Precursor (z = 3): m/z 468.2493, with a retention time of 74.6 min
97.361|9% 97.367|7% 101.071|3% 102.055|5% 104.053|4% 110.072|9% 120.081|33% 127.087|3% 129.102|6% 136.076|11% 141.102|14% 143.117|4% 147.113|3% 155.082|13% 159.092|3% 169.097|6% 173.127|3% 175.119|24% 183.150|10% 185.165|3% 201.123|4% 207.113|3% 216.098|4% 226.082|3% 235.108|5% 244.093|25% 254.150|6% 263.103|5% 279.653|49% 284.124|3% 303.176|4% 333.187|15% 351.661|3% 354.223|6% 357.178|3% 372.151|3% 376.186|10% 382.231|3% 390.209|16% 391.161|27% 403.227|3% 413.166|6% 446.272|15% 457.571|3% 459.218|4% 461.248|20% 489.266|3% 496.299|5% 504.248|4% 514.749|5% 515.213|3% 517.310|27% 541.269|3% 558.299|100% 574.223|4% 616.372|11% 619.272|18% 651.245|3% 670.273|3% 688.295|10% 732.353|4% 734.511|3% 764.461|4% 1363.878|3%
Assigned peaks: y5 at 558.30, y5^2 at 279.65, imm. F at 120.08, b3 at 391.16, b2 at 244.09, y1 at 175.12, y4 at 461.25, b5 at 619.27, y3 at 390.21, internal-PA-CO at 141.10, internal-FLD at 376.19, internal-PA at 169.10, imm. E at 102.06, y2 at 303.18, b6 at 732.35, a2 at 216.10, b4 at 504.25, y5-NH3 at 541.27, imm. Q at 101.07, b2-H2O at 226.08
Possible identities:
* NEFLDILPASQR, probability 99%
Elemental formula: C62H99N17O20 | Error: +0.6 ppm | Intensity explained: 59% | Bond coverage: 10 of 11 | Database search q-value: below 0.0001 | Protein's organism: Paracoccus denitrificans | Measured neutral mass: 1401.726 Da | Residues the ladder does not order: N1-E2

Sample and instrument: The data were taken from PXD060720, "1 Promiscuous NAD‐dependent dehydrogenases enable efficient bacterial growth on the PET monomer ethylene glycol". Sample organism: Paracoccus denitrificans SD1. Conditions of this sample: material: cells. The peptides result from digestion with trypsin. Measured on Orbitrap Exploris 480 (HCD).